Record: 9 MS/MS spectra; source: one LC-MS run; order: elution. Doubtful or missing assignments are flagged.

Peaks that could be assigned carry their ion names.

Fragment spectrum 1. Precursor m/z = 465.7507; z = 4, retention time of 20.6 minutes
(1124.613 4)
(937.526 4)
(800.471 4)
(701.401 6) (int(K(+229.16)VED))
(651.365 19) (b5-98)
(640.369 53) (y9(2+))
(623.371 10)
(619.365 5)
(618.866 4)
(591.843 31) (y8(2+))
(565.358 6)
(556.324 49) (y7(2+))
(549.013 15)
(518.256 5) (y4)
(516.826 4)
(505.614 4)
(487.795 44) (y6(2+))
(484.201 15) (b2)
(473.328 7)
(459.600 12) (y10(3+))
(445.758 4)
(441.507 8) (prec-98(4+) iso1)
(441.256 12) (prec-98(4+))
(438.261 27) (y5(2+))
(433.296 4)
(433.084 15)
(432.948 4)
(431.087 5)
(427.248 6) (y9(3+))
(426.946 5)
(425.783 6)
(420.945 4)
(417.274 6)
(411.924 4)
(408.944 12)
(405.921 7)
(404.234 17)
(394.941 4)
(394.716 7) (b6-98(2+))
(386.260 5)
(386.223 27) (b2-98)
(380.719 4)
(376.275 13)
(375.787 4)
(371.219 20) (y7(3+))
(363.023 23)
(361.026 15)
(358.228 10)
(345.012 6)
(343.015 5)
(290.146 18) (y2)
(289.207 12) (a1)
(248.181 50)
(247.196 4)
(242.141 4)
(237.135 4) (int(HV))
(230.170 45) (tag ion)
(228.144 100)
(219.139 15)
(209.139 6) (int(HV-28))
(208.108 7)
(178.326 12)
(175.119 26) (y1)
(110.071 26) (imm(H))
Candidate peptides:
- (+229.16)-SS(+79.97)PPAHVK(+229.16)VEDR [low, 55%]
- (+229.16)-S(+79.97)SPPAHVK(+229.16)VEDR [low, 45%]
Observed mass: 1858.974 Da

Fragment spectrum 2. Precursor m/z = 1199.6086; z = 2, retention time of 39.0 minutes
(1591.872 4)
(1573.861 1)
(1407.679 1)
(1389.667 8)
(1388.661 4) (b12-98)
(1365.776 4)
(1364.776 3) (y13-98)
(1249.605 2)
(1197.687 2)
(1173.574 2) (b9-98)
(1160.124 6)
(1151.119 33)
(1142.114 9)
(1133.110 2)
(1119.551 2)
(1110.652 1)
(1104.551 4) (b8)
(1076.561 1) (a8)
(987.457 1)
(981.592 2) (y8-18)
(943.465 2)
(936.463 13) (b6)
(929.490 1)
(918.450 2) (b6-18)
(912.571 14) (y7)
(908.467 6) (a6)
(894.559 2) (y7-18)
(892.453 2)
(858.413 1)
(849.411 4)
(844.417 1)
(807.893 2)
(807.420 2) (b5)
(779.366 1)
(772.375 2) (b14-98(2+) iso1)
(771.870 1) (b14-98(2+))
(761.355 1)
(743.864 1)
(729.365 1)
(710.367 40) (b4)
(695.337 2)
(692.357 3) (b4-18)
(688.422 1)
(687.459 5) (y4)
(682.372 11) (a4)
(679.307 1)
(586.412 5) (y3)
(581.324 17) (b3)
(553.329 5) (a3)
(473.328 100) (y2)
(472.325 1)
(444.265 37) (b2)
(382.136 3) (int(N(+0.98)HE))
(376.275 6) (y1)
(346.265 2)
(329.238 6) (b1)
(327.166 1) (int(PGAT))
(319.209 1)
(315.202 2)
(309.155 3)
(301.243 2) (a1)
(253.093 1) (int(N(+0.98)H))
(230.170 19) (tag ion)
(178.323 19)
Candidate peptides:
- (+229.16)-VN(+0.98)HEPEPAS(+79.97)GASPGATIPK(+229.16) [fairly high, 90%]
Modifications: a TMT 6/10/11-plex tag on the N-terminus, deamidation on N2, phosphorylation on S9 and a TMT 6/10/11-plex tag on K19; Observed mass: 2397.203 Da

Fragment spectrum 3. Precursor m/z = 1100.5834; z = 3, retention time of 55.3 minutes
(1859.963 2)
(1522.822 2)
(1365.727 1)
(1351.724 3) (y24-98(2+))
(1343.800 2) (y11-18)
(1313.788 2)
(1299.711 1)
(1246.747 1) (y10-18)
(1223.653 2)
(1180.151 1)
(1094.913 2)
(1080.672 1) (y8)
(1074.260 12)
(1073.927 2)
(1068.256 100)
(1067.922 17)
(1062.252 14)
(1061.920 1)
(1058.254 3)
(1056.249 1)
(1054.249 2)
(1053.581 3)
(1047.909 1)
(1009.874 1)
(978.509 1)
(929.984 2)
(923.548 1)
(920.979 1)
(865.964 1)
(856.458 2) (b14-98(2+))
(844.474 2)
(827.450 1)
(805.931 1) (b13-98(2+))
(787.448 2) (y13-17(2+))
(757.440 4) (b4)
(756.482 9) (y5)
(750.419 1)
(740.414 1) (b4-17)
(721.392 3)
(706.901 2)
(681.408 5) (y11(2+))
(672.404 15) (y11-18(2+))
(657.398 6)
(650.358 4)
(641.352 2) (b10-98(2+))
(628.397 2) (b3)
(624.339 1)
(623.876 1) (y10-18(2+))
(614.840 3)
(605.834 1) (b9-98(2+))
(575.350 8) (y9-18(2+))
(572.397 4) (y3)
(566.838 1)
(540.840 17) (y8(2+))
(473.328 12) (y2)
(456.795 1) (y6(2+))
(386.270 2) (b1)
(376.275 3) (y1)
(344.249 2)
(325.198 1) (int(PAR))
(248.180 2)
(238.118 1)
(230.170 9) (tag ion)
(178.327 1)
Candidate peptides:
- (+229.16)-RLQ(+0.98)ES(+79.97)PSLSALSETQPPSPARPSVPK(+229.16) picked at isotope +1 [fairly high, 90%]
Modifications: a TMT 6/10/11-plex tag on the N-terminus, deamidation on Q3, phosphorylation on S5 and a TMT 6/10/11-plex tag on K26; Observed mass: 3298.728 Da (M+1 peak)

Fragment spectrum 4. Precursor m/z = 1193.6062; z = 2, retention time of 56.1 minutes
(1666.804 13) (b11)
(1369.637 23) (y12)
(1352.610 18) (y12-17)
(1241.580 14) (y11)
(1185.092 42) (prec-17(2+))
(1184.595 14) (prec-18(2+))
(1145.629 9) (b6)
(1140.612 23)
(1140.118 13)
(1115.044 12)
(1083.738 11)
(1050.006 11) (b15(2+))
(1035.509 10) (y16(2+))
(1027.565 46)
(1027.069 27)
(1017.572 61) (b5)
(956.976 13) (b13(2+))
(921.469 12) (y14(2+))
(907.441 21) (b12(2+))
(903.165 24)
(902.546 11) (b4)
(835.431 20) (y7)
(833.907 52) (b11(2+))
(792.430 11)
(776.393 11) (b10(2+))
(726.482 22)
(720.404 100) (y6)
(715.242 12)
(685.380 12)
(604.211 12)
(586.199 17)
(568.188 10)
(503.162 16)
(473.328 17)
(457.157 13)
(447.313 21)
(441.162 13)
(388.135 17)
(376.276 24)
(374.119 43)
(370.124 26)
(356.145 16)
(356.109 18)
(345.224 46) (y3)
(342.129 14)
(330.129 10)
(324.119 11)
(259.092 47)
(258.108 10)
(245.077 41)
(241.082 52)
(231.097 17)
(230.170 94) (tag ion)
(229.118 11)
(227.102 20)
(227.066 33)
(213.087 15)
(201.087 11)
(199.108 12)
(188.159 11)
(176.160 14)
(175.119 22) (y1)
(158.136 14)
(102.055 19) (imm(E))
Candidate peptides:
- (+229.16)-SNNK(+229.16)DQGGYEDFVEGLR [high, 99%]
Modifications: a TMT 6/10/11-plex tag on the N-terminus and a TMT 6/10/11-plex tag on K4; Observed mass: 2385.198 Da; Termini: one end was not made by the enzyme

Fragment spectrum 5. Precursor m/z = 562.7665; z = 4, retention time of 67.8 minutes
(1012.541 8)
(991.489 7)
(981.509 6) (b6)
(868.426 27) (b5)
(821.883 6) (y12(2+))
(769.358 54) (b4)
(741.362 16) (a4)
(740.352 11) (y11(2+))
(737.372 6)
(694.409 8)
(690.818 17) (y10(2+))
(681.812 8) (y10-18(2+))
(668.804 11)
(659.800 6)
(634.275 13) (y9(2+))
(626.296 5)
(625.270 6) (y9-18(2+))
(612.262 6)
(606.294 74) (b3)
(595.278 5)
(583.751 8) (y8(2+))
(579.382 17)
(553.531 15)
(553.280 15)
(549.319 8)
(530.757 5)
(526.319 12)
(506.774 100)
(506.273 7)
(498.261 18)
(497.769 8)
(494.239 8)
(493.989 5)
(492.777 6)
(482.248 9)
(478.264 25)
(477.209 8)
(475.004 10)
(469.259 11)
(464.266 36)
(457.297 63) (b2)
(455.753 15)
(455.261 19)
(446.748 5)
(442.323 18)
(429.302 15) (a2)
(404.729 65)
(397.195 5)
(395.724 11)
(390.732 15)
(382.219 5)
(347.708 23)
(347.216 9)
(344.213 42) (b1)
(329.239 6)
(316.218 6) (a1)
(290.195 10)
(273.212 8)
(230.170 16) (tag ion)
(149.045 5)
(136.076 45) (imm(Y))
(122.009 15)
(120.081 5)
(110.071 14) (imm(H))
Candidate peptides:
- (+229.16)-NIC(+45.99)YVITHGDAK(+229.16)DQE + a calcium ion in place of two protons (+37.947 Da) (site open) [fairly high, 90%]
Observed mass: 2247.037 Da

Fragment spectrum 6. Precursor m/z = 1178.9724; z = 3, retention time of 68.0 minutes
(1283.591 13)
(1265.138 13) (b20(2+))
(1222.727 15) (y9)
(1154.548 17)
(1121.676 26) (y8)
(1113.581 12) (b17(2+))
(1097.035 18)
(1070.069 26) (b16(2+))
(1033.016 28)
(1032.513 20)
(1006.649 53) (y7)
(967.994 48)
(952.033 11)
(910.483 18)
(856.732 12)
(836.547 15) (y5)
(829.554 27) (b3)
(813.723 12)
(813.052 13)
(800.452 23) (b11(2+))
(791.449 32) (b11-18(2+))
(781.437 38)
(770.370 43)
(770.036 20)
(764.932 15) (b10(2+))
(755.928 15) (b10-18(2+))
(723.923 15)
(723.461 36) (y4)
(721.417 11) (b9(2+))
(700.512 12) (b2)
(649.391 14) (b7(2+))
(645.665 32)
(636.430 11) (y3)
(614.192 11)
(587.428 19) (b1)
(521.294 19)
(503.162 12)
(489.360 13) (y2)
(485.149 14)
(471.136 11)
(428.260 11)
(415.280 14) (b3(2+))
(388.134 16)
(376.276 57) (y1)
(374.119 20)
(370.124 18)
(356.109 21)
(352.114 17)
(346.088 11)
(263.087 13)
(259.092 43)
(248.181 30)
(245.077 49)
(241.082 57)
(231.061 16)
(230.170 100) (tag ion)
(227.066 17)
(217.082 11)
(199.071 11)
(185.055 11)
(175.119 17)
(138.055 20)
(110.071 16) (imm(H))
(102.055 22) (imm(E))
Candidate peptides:
- (+229.16)-K(+229.16)IEPELEGSSAVTSHDSSTN(+0.98)GLISFIK(+229.16) [high, 99%]
Modifications: a TMT 6/10/11-plex tag on the N-terminus, a TMT 6/10/11-plex tag on K1, deamidation on N20 and a TMT 6/10/11-plex tag on K27; Observed mass: 3533.895 Da

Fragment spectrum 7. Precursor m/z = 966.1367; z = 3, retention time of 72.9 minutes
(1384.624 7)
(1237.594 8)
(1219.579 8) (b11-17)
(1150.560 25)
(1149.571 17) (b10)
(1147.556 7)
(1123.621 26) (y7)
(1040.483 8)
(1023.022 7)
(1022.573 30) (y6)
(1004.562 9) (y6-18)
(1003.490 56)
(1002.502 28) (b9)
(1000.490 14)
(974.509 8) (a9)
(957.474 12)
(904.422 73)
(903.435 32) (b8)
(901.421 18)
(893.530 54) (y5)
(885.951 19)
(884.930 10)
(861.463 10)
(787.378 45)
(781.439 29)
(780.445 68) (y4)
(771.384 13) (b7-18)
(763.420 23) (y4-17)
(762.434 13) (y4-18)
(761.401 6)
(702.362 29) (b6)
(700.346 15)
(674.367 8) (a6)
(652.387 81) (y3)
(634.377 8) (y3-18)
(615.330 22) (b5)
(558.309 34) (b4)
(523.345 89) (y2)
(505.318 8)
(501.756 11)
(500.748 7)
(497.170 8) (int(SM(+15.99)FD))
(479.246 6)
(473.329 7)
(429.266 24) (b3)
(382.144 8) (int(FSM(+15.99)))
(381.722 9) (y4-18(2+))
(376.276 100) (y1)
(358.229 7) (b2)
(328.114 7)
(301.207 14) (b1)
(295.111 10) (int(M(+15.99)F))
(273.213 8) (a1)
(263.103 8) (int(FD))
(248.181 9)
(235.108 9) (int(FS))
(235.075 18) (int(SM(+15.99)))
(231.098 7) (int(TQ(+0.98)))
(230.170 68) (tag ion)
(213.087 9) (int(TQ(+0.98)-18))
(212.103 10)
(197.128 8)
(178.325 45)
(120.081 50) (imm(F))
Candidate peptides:
- (+229.16)-AGAEGSSNVFSM(+15.99)FDQTQ(+0.98)IQEFK(+229.16) [medium, 75%]
- (+229.16)-AGAEGSSN(+0.98)VFSM(+15.99)FDQTQIQEFK(+229.16) [very low, 20%]
Observed mass: 2895.388 Da

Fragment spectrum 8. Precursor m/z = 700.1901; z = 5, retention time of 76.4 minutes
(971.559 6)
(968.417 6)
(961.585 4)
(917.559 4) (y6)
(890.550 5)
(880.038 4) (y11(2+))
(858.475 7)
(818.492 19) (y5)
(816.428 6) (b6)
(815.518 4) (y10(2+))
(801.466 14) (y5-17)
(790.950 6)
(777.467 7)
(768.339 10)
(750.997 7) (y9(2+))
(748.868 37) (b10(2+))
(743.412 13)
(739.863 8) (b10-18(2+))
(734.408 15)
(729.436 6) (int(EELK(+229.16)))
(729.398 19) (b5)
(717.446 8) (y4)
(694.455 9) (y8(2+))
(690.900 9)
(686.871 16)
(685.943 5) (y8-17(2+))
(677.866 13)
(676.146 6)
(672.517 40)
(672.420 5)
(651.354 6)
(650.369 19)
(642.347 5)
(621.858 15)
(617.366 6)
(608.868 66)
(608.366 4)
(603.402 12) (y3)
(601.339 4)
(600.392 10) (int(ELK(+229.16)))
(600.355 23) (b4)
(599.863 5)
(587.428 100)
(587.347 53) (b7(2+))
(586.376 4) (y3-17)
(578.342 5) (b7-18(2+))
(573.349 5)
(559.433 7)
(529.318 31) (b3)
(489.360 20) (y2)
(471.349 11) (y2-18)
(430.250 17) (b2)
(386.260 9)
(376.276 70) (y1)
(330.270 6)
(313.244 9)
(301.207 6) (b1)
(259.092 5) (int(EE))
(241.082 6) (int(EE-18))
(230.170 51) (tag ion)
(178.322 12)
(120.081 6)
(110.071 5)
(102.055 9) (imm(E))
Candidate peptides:
- (+229.16)-AEVAESK(+229.16)C(+47.98)GDLEEELK(+229.16)IVTNNLK(+229.16) [fairly high, 85%]
Modifications: a TMT 6/10/11-plex tag on the N-terminus, a TMT 6/10/11-plex tag on K7, trioxidation on C8, a TMT 6/10/11-plex tag on K16 and a TMT 6/10/11-plex tag on K23; Observed mass: 3495.914 Da

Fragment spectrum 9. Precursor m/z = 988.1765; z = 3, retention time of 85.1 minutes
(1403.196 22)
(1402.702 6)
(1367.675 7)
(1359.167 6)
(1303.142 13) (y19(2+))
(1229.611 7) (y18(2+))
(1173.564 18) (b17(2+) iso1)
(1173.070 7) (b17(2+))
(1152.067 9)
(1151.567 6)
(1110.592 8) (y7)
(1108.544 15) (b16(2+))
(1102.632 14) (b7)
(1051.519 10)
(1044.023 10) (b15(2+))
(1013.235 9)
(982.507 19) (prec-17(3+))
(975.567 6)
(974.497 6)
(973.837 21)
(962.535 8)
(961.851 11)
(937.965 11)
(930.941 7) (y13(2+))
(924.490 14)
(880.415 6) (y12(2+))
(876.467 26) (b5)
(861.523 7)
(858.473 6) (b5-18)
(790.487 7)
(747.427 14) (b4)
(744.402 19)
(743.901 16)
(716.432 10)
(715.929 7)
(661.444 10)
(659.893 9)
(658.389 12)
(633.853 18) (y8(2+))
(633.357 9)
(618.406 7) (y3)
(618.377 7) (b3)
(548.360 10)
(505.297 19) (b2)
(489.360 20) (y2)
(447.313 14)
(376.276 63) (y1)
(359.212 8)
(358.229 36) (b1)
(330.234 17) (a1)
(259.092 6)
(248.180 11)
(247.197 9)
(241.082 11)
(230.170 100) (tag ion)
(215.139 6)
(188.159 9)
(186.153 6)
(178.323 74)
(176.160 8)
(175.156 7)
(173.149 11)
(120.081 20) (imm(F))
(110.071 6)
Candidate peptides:
- (+229.16)-QFLEELLTTQC(+45.99)DRFSQ(+0.98)EEIK(+229.16) [low, 60%]
- (+229.16)-QFLEELLTTQ(+0.98)C(+45.99)DRFSQEEIK(+229.16) [very low, 30%]
Observed mass: 2961.508 Da

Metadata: The sample was taken from Mus musculus. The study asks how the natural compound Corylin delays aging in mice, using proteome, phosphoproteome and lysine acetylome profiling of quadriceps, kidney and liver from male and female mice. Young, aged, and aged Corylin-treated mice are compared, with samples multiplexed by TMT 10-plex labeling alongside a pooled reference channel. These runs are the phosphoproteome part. Conditions of this sample: strain: C57BL/6J; material: quadriceps muscle; extract: TiO2 phosphopeptide enrichment (acetyl-lysine flow-through); sex: male; mixed groups: young, aged, aged + Corylin, pooled reference. For digestion, trypsin was used. Spectrometer: Orbitrap Fusion Lumos.